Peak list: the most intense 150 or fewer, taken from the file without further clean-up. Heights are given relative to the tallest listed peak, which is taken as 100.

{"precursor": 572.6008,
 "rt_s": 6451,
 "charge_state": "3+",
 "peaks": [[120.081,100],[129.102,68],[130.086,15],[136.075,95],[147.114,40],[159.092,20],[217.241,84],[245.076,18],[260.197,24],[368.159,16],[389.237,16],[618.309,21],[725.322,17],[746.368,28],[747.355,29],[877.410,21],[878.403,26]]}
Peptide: YGFIDEIMENN(deam)ELK, probability 65%; YGFIDEIMEN(deam)NELK, probability 30%
Source protein: ATP-dependent Clp protease proteolytic subunit (clpP, Q8DST7)
Location: 183-196
Organism: Streptococcus mutans
Peak identities for the leading candidate:
y1 +K: 147.114
y2 +L: 260.197
y3 +E: 389.237
y5 +NN(deam): 618.309
y6 +E: 747.355
y7 +M: 878.403
b3 +YGF: 368.159
b6 +IDE: 725.322
y1-H2O: 129.102
y1-NH3: 130.086
int. DE: 245.076
imm F: 120.081
imm Y: 136.075

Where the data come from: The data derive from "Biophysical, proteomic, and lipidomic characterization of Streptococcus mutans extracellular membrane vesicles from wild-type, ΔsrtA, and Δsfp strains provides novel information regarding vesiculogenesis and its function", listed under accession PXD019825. The sample was sourced from Streptococcus mutans serotype C. The digesting enzyme was trypsin. Which instrument? Q Exactive HF.